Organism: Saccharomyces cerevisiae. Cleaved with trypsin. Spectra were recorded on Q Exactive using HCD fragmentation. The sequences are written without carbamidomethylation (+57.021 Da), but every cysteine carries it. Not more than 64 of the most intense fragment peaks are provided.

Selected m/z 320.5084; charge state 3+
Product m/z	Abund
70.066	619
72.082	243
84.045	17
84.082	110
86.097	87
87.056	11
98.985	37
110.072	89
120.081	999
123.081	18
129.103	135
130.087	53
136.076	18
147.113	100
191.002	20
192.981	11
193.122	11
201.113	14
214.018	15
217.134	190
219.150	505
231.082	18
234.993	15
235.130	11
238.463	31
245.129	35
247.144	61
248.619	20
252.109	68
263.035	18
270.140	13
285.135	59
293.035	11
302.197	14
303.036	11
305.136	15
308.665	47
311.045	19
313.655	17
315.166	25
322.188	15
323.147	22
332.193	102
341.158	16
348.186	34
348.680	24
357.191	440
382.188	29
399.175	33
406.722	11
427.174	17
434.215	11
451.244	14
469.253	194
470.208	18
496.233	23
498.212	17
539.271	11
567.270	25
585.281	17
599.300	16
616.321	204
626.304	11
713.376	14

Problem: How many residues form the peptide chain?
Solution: 8 residues.

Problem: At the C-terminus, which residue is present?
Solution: Lysine (K)

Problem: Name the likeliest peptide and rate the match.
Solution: FVPFHNAK
Posterior probability: 0.99
Runners-up: nothing close

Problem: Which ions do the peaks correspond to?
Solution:
- Imm-P, 70.066
- Imm-V, 72.082
- Imm-K-NH3, 84.082
- Imm-N, 87.056
- Imm-H, 110.072
- Imm-F, 120.081
- y1-H2O+, 129.103
- y1-NH3+, 130.087
- y1+, 147.113
- int. PF-CO, 217.134
- a2+, 219.150
- y4++, 235.130
- y6+++, 238.463
- int. PF, 245.129
- b2+, 247.144
- int. HN, 252.109
- int. FH, 285.135
- y5++, 308.665
- y3-NH3+, 315.166
- int. HNA, 323.147
- y3+, 332.193
- y6-NH3++, 348.680
- y6++, 357.191
- int. PFH, 382.188
- int. FHN, 399.175
- y7++, 406.722
- y4-H2O+, 451.244
- y4+, 469.253
- int. PFHN, 496.233
- int. PFHNA, 567.270
- y5-NH3+, 599.300
- y5+, 616.321
- y6+, 713.376